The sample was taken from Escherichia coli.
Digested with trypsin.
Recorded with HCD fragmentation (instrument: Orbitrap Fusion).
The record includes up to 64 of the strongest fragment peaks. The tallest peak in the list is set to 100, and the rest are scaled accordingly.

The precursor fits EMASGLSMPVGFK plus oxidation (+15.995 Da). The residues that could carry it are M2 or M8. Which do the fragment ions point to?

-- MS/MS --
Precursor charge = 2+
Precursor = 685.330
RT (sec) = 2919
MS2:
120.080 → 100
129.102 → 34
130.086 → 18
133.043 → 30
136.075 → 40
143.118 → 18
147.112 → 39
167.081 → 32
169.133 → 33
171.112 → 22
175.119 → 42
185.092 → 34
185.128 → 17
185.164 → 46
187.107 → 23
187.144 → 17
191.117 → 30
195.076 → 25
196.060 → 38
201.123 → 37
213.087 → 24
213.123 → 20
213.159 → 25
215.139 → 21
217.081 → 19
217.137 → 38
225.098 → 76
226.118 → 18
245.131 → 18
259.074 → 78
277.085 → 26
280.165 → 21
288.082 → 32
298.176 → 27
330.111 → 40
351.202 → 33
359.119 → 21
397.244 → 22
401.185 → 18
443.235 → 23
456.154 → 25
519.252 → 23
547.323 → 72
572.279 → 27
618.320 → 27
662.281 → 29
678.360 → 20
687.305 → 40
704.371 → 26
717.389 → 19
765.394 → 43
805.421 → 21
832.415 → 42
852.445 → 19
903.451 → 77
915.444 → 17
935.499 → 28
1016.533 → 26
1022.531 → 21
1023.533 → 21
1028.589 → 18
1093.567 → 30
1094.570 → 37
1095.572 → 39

For y7 at 765.394, y9 at 935.499 and y11 at 1093.567, M2 gives a match and placement on M8 gives none. M2 bears the modification, and the peptide is EM(+15.99)ASGLSMPVGFK.

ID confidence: 0.99
Fragment annotation: 147.112 -> y1, 351.202 -> y3, 547.323 -> y5, 678.360 -> y6, 765.394 -> y7, 935.499 -> y9, 1022.531 -> y10, 1093.567 -> y11, 277.085 -> b2, 129.102 -> y1-H2O, 130.086 -> y1-NH3, 213.087 -> b2-CH4SO, 259.074 -> b2-H2O, 330.111 -> b3-H2O, 120.080 -> imm F, 1023.533 -> y10 M+1, 1094.570 -> y11 M+1, 1095.572 -> y11 M+2